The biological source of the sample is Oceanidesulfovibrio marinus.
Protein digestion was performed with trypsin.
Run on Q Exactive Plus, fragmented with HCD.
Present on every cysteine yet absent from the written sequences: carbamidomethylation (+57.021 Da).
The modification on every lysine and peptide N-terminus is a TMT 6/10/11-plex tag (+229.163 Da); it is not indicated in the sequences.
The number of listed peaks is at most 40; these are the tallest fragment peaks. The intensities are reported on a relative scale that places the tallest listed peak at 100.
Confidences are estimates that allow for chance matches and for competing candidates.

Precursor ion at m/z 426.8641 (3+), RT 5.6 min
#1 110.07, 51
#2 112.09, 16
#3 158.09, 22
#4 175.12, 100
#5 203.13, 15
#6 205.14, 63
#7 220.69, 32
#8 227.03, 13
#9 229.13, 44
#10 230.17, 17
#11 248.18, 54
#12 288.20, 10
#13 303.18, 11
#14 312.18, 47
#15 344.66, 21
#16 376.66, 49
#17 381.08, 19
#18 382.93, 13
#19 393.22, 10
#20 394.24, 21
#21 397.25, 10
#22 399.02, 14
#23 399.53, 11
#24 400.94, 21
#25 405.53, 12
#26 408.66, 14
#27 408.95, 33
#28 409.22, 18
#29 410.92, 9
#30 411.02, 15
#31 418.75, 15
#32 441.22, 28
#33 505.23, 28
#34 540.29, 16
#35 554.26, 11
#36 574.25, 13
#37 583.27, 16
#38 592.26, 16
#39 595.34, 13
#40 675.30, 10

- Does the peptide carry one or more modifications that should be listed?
  Yes, it is modified: oxidation on M4.

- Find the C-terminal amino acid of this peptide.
  Arginine (R).

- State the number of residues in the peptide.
  Peptide length = 8 residues.

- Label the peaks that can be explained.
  [(175.12, "y(1) +R"), (312.18, "y(2) +H"), (441.22, "y(3) +E"), (540.29, "y(4) +V"), (505.23, "b(2) +CD"), (592.26, "b(3) +S"), (158.09, "y(1)-NH3"), (574.25, "b(3)-H2O"), (675.30, "b(4)-CH4SO"), (405.53, "precursor-CH4SO 3+"), (110.07, "H immonium"), (112.09, "R-NH3 immonium"), (230.17, "tag ion")]

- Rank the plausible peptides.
  CDSM[Oxidation]VEHR
Chance of being right: 0.99